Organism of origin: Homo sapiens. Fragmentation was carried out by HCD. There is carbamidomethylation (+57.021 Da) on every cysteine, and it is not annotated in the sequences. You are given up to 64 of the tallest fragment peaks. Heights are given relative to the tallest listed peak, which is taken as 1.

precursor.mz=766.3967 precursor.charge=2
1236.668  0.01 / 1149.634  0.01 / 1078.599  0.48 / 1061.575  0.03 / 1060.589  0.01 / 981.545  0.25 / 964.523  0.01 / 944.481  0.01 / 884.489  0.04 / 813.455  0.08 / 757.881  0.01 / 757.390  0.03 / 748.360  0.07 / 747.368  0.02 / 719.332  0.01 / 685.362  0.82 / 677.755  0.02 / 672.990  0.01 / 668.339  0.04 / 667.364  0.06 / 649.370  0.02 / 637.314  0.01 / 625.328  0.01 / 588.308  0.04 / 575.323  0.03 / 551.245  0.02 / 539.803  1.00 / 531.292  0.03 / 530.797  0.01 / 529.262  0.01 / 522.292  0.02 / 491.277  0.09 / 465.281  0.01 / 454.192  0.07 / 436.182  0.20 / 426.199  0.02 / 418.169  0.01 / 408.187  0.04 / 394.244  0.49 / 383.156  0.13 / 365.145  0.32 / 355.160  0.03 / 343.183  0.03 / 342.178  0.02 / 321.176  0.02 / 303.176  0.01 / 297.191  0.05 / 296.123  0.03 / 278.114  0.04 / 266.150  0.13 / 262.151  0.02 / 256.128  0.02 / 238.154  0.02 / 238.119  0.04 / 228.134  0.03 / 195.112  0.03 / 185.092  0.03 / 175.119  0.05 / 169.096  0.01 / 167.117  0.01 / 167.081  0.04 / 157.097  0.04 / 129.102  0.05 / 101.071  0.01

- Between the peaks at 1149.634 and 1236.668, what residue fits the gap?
  Here the gap is 87.034, a match for serine (S) with its residue mass of 87.032.

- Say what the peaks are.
  y1 = 175.119 | y2 = 303.176 | y5 = 588.308 | y6 = 685.362 | y7 = 813.455 | y8 = 884.489 | y9 = 981.545 | y9²⁺ = 491.277 | y10 = 1078.599 | y10²⁺ = 539.803 | y11 = 1149.634 | y11²⁺ = 575.323 | y12 = 1236.668 | y13²⁺ = 667.364 | b3 = 296.123 | b4 = 383.156 | b5 = 454.192 | b6 = 551.245 | b8 = 719.332 | b10 = 944.481 | y6-NH3 = 668.339 | y9-NH3 = 964.523 | y10-H2O = 1060.589 | y10-NH3 = 1061.575 | y10-H2O²⁺ = 530.797 | y10-NH3²⁺ = 531.292 | b3-H2O = 278.114 | b4-H2O = 365.145 | b5-H2O = 436.182 | a4 = 355.160 | a5 = 426.199 | prec-H2O²⁺ = 757.390 | prec-NH3²⁺ = 757.881 | SP-CO internal = 157.097 | SP-H2O internal = 167.081 | PP-CO internal = 167.117 | AP internal = 169.096 | SP internal = 185.092 | PP internal = 195.112 | PSA-H2O internal = 238.119 | PSA internal = 256.128 | APP internal = 266.150 | PAK internal = 297.191 | PPAK internal = 394.244 | imm. Q = 101.071

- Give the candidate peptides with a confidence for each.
  * [Gln->pyro-Glu]-QSPSAPPAKPPSTQR (99%)